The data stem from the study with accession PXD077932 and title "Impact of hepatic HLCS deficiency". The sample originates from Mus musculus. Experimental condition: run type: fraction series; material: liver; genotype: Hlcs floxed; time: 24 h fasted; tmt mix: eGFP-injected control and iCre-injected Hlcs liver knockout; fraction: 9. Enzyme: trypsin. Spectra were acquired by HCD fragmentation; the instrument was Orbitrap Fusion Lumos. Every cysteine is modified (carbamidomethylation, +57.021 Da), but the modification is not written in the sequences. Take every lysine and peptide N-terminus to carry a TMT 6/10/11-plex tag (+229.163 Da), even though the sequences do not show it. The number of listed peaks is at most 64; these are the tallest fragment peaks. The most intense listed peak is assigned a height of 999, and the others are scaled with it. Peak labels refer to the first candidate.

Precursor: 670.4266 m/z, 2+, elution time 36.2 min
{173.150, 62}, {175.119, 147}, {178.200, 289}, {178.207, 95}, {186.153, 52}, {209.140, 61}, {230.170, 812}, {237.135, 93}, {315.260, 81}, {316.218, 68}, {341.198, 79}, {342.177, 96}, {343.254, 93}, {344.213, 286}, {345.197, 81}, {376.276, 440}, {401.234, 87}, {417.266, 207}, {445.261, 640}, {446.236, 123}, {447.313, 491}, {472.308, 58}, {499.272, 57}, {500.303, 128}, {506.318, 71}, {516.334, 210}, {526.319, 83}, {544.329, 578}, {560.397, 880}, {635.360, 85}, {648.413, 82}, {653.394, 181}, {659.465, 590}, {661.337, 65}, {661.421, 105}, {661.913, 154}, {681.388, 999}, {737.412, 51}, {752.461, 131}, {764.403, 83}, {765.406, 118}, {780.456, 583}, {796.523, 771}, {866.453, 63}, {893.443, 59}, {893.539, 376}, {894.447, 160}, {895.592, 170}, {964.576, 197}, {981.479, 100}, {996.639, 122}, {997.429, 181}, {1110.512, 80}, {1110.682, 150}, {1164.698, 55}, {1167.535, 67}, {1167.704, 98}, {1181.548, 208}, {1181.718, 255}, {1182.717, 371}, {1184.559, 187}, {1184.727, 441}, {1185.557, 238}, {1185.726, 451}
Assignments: y1+ +K (376.28), y2+ +A (447.31), y3+ +L (560.40), y4+ +V (659.47), y5+ +H (796.52), y6+ +V (895.59), y7+ +T (996.64), b1+ +N (344.21), b2+ +T (445.26), b3+ +V (544.33), b4+ +H (681.39), b4++ (341.20), b5+ +V (780.46), b6+ +L (893.54), b7+ +A (964.58), b3-H2O+ (526.32), a1+ (316.22), a2+ (417.27), a3+ (516.33), a4+ (653.39), a5+ (752.46), parent-H2O++ (661.42), parent-NH3++ (661.91), VH-CO internal (209.14), VH internal (237.14), cleaved tag (230.17)
Candidates: {"NTVHVLAK": "99%"}
Formula: C55[13C]8H108N14[15N]2O15; Calculated monoisotopic mass: 1338.8389 Da; Precursor mass error: -0.2 ppm; Bonds covered: 7 of 7; Neutral mass: 1338.839 Da
Another precursor seems to contribute: LYEEESPSR (2+, m/z 669.84): y1+ (175.12), y4+ (446.24), b2+ (506.32), b3+ (635.36), b4+ (764.40), b5+ (893.44)